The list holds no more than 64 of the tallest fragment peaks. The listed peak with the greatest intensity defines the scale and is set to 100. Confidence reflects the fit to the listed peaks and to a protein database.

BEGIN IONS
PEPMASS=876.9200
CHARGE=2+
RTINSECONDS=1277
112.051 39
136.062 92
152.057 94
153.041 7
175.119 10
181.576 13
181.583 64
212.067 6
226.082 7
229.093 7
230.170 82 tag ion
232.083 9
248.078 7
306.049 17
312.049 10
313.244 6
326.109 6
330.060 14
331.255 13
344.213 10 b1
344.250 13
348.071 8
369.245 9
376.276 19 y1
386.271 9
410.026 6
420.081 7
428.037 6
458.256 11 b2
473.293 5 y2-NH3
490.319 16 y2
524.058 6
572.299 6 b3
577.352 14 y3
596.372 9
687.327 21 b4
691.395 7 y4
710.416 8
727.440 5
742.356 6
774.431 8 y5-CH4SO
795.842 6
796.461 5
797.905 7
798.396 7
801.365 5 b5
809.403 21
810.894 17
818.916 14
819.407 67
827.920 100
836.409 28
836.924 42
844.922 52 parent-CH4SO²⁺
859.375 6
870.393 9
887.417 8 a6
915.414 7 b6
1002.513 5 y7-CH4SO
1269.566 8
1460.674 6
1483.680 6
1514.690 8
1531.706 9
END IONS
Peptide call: (+229.16)-NNNDNNM(+15.99)NSNK(+229.16) [fairly confident, 90%]
Calculated monoisotopic mass: 1751.8263 Da
Intensity explained: 24%
Stretches of unproven order: none

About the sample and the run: The specimen is from Plasmodium falciparum 3D7. Saponin-lysed schizont pellets, urea lysis, LysC/trypsin digestion, TMT10plex labelling and pooling, SMOAC (TiO2 then Fe-NTA) phosphopeptide enrichment, basic reversed-phase fractionation; Orbitrap Eclipse with HCD MS2 or SPS-MS3 acquisition. Digest: trypsin. Instrument: Orbitrap Eclipse; fragmentation: HCD.